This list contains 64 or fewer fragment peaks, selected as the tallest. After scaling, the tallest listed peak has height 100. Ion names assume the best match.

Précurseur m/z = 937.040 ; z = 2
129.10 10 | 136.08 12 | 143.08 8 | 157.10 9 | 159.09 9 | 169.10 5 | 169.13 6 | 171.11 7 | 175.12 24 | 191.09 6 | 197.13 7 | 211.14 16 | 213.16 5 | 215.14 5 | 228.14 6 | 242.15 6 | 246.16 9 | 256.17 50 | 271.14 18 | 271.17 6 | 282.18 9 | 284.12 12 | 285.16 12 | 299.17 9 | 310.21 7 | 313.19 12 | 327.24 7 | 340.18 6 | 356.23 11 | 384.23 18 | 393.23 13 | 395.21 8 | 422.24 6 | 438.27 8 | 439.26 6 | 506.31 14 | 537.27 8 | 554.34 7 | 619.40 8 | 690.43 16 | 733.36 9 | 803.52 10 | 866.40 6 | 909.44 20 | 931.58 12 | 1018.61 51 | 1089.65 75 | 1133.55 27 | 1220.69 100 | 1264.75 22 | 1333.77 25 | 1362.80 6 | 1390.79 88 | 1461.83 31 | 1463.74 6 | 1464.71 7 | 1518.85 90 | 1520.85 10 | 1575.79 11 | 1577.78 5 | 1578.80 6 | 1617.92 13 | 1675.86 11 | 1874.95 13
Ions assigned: {"a2": 129.10, "b2": 157.10, "int. GL": 171.11, "y1": 175.12, "int. VGA": 228.14, "int. QL": 242.15, "y2": 246.16, "b3": 256.17, "int. VGAG": 285.16, "int. GAGL": 299.17, "int. QLA": 313.19, "y3": 393.23, "y4": 506.31, "y5": 619.40, "y6": 690.43, "y7": 803.52, "y8": 931.58, "y9": 1018.61, "y10": 1089.65, "y11": 1220.69, "y12": 1333.77, "y13": 1390.79, "y14": 1461.83, "y15": 1518.85, "y16": 1617.92}
Candidate peptides:
1) VGVVGAGLMASQLALLFAR (confidence 99%)
Elemental formula: C85H145N23O22S; Monoisotopic mass: 1872.0655 Da; Precursor neutral mass: 1872.065 Da; Residues the ladder does not order: V1-G2

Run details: Source organism: Streptomyces rimosus subsp. rimosus. Sample conditions: material: cells. The protease here was trypsin. Spectra from Q Exactive HF. These are deconvoluted peaks, so an ion of higher charge, the precursor included, can appear at its 1+ m/z.